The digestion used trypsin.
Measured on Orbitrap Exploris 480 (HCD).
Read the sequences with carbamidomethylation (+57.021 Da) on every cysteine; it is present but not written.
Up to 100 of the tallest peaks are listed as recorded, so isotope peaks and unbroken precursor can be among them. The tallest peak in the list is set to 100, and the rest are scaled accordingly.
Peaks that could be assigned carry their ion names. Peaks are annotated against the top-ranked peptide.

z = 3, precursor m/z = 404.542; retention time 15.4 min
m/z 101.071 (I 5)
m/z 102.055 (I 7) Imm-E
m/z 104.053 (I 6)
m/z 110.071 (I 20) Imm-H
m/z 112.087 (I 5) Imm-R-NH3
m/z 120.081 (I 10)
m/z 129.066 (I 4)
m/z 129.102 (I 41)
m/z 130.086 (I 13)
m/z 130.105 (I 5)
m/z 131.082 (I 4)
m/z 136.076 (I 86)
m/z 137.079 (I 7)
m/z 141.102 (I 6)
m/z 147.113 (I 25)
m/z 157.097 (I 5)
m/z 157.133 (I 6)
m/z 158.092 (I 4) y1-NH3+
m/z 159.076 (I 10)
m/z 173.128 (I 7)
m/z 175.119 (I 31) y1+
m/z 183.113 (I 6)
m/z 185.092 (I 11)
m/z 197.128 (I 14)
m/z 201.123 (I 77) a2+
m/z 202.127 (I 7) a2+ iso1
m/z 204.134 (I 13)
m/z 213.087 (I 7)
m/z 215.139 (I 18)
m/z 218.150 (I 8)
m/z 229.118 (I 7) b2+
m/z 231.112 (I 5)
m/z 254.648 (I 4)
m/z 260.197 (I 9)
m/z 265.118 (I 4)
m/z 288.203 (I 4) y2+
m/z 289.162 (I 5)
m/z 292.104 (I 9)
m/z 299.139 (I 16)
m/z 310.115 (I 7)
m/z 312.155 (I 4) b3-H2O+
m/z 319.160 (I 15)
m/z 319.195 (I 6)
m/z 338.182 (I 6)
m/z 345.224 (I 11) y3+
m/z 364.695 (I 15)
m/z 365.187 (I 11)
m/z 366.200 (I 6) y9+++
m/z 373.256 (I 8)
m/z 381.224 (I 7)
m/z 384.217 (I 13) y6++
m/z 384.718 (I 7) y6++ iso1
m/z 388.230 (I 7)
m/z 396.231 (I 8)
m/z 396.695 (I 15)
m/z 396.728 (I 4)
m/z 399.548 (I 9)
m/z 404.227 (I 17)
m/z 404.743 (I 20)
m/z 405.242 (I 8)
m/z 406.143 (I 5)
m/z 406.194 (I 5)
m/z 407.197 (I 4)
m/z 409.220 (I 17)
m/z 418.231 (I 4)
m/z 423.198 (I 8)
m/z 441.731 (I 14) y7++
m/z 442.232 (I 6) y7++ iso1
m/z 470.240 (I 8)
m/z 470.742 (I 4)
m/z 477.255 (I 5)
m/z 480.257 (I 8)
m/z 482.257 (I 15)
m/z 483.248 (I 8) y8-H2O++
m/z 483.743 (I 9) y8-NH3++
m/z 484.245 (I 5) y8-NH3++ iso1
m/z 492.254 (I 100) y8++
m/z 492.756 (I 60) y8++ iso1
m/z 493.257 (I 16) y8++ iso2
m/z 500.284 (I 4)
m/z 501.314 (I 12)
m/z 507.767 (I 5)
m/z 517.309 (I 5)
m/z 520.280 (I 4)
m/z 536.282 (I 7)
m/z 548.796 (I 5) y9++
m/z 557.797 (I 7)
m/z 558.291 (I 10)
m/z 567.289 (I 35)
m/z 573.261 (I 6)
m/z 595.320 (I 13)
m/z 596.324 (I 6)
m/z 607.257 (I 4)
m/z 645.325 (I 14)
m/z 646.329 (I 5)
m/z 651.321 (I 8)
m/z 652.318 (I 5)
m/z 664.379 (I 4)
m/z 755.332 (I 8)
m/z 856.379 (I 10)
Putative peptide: DLTDREHGLR (99%)
Mods: none; Share of listed intensity explained: 35%; Cleavages seen: 7 of 9; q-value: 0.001; Measured neutral mass: 1210.604 Da